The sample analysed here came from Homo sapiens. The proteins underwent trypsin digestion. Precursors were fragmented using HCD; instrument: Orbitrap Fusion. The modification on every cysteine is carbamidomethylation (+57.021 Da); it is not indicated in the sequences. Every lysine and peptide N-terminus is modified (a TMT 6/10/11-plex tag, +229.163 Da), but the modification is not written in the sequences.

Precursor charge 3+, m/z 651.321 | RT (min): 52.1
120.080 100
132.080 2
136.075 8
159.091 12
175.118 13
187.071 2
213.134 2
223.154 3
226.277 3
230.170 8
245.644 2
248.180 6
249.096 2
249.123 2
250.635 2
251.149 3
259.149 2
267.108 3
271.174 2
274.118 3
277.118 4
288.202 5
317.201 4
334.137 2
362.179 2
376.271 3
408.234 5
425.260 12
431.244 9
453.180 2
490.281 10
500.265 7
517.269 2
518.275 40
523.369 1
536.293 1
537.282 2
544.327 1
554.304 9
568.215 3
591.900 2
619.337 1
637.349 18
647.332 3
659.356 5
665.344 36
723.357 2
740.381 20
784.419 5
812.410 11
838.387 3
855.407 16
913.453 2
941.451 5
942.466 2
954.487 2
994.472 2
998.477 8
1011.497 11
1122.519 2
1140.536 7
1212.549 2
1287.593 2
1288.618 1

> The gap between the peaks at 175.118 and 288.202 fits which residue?
Between the peaks lies a gap of 113.084, matching leucine or isoleucine (L/I), for which the residue mass is 113.084.

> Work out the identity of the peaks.
175.118 y1; 288.202 y2; 425.260 y3; 213.134 y3^2+; 554.304 y4; 740.381 y5; 855.407 y6; 1011.497 y8; 1140.536 y9; 317.201 b1; 431.244 b2; 518.275 b3; 665.344 b4; 812.410 b5; 941.451 b6; 998.477 b7; 271.174 y2-17; 408.234 y3-17; 536.293 y4-18; 537.282 y4-17; 723.357 y5-17; 362.179 y5-17^2+; 838.387 y6-17; 994.472 y8-17; 1122.519 y9-18; 500.265 b3-18; 647.332 b4-18; 490.281 a3; 637.349 a4; 784.419 a5; 913.453 a6; 187.071 EG internal; 223.154 HI-28 internal; 249.096 EH-18 internal; 249.123 FE-28 internal; 251.149 HI internal; 267.108 EH internal; 277.118 FE internal; 334.137 FEG internal; 568.215 DWEH internal; 120.080 Imm-F; 159.091 Imm-W; 230.170 cleaved tag

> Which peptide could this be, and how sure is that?
SNSFFEGVDWEHIR (prob. 99%)

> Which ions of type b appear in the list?
b1, b2, b3, b4, b5, b6 and b7.

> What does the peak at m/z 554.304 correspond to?
Assignment for m/z 554.304: y4, i.e. the last 4 residues (EHIR), charge 1+.

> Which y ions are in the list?
y1, y2, y3, y4, y5, y6, y8 and y9.

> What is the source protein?
Serine/threonine-protein kinase 38 (STK38, Q15208), residues 378 to 391.